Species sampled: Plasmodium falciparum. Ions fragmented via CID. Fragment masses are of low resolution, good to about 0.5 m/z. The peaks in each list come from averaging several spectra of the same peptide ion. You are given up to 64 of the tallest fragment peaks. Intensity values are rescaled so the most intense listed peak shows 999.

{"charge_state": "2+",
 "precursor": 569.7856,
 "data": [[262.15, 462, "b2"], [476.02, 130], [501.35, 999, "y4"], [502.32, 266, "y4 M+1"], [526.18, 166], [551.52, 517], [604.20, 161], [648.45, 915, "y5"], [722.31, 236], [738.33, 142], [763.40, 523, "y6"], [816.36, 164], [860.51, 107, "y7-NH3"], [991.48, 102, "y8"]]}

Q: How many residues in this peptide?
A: It contains 9 residues.

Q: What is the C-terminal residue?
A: Arginine [R].

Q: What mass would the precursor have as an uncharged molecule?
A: 1137.557 Da [(m/z − 1.00728) × 2].

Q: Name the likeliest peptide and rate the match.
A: FNNDFVLNR
Estimated confidence: 99%